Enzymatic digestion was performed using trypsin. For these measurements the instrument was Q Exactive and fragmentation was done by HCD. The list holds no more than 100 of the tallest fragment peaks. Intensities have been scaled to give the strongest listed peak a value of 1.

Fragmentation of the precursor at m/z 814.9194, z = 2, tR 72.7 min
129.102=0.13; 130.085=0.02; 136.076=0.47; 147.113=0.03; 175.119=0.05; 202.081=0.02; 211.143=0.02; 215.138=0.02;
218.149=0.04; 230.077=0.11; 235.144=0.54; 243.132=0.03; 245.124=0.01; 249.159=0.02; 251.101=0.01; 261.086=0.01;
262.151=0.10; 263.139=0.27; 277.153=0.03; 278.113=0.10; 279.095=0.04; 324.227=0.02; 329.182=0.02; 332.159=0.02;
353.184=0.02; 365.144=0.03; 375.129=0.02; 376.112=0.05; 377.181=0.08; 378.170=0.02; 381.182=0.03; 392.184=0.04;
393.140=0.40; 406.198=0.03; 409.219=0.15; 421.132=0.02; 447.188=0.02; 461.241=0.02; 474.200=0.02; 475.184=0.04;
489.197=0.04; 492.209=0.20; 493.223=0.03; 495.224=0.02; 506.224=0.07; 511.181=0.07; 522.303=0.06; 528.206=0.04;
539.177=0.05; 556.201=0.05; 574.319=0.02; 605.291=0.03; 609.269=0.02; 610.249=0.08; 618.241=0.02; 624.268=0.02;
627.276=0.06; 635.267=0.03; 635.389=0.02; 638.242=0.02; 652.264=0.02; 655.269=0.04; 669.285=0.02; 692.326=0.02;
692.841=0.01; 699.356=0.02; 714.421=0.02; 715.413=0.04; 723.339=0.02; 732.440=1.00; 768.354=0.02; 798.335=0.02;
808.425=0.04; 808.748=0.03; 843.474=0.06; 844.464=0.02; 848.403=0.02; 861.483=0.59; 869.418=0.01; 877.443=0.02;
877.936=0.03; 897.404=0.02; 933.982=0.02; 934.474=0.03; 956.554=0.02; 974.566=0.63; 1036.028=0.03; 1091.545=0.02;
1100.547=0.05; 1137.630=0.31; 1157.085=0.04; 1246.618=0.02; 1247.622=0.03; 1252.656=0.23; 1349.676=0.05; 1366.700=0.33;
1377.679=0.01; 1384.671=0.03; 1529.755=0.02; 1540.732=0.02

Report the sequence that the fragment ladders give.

Precursor: m/z 814.9194; charge: 2+; neutral mass: 1627.824 Da.

In the y series, reading runs from the C-terminus and begins at water plus a proton (19.018):
y1 175.119: +156.101 = R
y2 262.151: +87.032 = S
y3 409.219: +147.068 = F
y4 522.303: +113.084 = L/I
y5 635.389: +113.086 = L/I
y6 732.440: +97.051 = P
y7 861.483: +129.043 = E
y8 974.566: +113.083 = L/I
y9 1137.630: +163.064 = Y
y10 1252.656: +115.026 = D
y11 1366.700: +114.044 = N
y12 1529.755: +163.055 = Y
The gap from the last y ion to the whole peptide (MH+) is 99.08, which corresponds to V

Starting from a proton (1.007), the b series reads from the N-terminus:
b2 263.139: +262.132 = a gap (could be V + Y, in either order)
b3 377.181: +114.042 = N
b4 492.209: +115.028 = D
b5 655.269: +163.060 = Y
b6 768.354: +113.085 = L/I
b7 897.404: +129.050 = E

The peptide that matches is VYNDYLEPLLFSR, with a calculated mass of 1627.825 Da. The masses do not tell L from I, so that choice is not read from the ladders.

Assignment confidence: 99%
Marked peaks:
175.12  y1
262.15  y2
409.22  y3
522.30  y4
635.39  y5
732.44  y6
861.48  y7
974.57  y8
1137.63  y9
1252.66  y10
1366.70  y11
1529.76  y12
263.14  b2
377.18  b3
492.21  b4
655.27  b5
768.35  b6
897.40  b7
715.41  y6-NH3
843.47  y7-H2O
844.46  y7-NH3
956.55  y8-H2O
474.20  b4-H2O
475.18  b4-NH3
638.24  b5-NH3
1349.68  b11-H2O
235.14  a2
627.28  a5
202.08  int(ND-CO)
211.14  int(PL)
215.14  int(LE-CO)
230.08  int(ND)
243.13  int(LE)
249.16  int(YL-CO)
251.10  int(DY-CO)
277.15  int(YL)
278.11  int(YN)
279.10  int(DY)
324.23  int(PLL)
392.18  int(DYL)
393.14  int(YND)
406.20  int(YLE)
506.22  int(NDYL)
556.20  int(YNDY)
136.08  imm(Y)